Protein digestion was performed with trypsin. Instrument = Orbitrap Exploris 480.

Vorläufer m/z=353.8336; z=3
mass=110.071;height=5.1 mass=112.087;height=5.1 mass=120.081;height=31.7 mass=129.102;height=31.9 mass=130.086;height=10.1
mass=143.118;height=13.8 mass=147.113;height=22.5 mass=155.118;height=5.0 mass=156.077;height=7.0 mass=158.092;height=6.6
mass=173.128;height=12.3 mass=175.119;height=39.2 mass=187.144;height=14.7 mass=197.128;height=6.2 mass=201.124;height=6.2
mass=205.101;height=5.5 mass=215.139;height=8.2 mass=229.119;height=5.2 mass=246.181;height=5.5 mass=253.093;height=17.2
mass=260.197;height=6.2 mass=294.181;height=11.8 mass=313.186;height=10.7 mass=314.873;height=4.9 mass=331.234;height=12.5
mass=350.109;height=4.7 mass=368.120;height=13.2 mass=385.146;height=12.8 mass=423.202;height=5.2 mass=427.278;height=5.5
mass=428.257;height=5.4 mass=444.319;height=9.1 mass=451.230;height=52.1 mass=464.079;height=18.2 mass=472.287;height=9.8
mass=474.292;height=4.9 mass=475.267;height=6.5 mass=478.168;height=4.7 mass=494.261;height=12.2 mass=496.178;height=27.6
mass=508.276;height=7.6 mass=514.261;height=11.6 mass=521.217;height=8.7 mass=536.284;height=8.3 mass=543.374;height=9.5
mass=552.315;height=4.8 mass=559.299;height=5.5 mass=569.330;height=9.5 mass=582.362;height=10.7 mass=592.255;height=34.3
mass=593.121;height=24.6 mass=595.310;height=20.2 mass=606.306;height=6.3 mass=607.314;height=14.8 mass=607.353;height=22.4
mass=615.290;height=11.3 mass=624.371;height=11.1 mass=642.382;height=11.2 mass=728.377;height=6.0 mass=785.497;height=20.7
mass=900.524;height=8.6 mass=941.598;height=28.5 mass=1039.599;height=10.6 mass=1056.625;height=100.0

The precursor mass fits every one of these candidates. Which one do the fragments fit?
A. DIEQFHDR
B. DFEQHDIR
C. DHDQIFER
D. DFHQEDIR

DHDQIFER, choice C. Number of matched b and y ions: 2 for A, 1 for B, 5 for C and 1 for D.

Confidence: 95%
Interpreted peaks: H immonium = 110.071; R-NH3 immonium = 112.087; F immonium = 120.081; y1-NH3 = 158.092; y1 = 175.119; b2 = 253.093; b3-H2O = 350.109; b3 = 368.120; y3 = 451.230; b4-H2O = 478.168; b4 = 496.178